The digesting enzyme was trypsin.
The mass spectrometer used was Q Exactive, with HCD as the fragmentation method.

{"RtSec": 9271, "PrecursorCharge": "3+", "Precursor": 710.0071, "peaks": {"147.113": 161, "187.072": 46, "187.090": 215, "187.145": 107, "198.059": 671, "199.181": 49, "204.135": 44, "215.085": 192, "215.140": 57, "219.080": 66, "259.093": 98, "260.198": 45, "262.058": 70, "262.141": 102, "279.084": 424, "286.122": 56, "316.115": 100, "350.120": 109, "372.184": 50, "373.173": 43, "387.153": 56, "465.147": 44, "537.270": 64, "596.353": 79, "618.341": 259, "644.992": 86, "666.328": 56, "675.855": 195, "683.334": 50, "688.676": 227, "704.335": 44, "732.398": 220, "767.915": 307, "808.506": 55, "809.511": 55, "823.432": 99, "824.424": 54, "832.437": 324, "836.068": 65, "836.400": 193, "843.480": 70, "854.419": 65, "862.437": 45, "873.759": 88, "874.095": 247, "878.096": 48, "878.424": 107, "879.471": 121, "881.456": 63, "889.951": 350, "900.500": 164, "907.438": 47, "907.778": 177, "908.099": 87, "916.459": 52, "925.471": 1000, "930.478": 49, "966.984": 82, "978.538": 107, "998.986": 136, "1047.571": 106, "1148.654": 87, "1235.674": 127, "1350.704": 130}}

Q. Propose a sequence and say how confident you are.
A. MM(+15.99)ADEALDSGLVSRVFQDK [95%]

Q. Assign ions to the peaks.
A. 925.471 -> y17++; 279.084 -> b2; 889.951 -> y16++; 832.437 -> y15++; 767.915 -> y14++; 618.341 -> y11++; 688.676 -> precursor-CH4SO+++; 732.398 -> y13++; 187.090 -> y3-NH3++; 675.855 -> y12++; 215.085 -> b2-CH4SO; 147.113 -> y1; 998.986 -> y18++; 1350.704 -> y12; 1235.674 -> y11; 879.471 -> y7; 350.120 -> b3; 978.538 -> y8; 262.141 -> y2; 316.115 -> internal-ADE; 823.432 -> y15-H2O++; 1148.654 -> y10; 966.984 -> y18-CH4SO++; 219.080 -> internal-M(+15.99)A; 537.270 -> y4; 666.328 -> y18+++; 387.153 -> internal-ADEA; 286.122 -> b3-CH4SO; 916.459 -> y17-H2O++; 187.072 -> internal-AD; 862.437 -> y7-NH3; 465.147 -> b4; 704.335 -> precursor-NH3+++; 373.173 -> y3-NH3